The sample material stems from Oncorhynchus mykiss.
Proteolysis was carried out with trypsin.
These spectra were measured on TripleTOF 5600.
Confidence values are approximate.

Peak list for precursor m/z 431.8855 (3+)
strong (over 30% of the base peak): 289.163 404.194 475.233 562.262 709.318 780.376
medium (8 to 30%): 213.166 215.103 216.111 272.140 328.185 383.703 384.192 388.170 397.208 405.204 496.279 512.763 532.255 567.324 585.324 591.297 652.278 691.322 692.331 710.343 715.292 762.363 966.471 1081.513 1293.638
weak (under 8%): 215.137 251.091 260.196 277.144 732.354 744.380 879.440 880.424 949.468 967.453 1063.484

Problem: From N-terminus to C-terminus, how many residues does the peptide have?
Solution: Number of residues: 12.

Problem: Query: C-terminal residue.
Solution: Arginine (R).

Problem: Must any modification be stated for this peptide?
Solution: No, there is none to report.

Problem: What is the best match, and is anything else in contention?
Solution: DVLSVAFSADNR (prob. 99%)

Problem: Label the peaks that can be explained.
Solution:
| m/z | ion |
|---|---|
| 215.103 | b2 |
| 272.140 | y2-NH3 |
| 289.163 | y2 |
| 328.185 | b3 |
| 397.208 | b4-H2O |
| 404.194 | y3 |
| 475.233 | y4 |
| 496.279 | b5-H2O |
| 562.262 | y5 |
| 567.324 | b6-H2O |
| 585.324 | b6 |
| 691.322 | y6-H2O |
| 709.318 | y6 |
| 762.363 | y7-H2O |
| 780.376 | y7 |
| 879.440 | y8 |
| 966.471 | y9 |